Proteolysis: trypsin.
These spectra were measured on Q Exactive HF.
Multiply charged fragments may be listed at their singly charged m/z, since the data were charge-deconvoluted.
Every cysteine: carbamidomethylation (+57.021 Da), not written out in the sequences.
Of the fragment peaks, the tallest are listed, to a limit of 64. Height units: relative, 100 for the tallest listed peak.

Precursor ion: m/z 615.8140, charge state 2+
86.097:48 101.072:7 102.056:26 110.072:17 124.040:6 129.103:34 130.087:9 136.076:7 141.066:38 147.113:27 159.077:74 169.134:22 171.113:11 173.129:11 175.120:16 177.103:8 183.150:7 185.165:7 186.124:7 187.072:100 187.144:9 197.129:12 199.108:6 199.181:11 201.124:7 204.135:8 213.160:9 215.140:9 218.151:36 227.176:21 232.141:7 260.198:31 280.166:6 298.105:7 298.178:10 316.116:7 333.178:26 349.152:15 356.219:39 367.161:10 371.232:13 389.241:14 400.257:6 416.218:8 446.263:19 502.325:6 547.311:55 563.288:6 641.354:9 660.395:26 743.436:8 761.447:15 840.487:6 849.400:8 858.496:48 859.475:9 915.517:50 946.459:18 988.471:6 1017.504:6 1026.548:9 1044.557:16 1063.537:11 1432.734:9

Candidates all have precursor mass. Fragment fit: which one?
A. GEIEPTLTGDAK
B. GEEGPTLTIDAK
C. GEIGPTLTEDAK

GEEGPTLTIDAK, labeled B.

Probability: 99%
Interpreted peaks: L/I immonium (86.097), E immonium (102.056), y1-H2O (129.103), y1-NH3 (130.087), y1 (147.113), a2 (159.077), internal PT-CO (171.113), b2 (187.072), internal TL-CO (187.144), internal TL-H2O (197.129), internal PT (199.108), y2-NH3 (201.124), internal TL (215.140), y2 (218.151), b3-H2O (298.105), b3 (316.116), y3 (333.178), y4 (446.263), y5 (547.311), internal PTLTID (641.354), y6 (660.395), y7-H2O (743.436), y7 (761.447), y8-H2O (840.487), y8 (858.496), y9 (915.517), y10-H2O (1026.548), y10 (1044.557)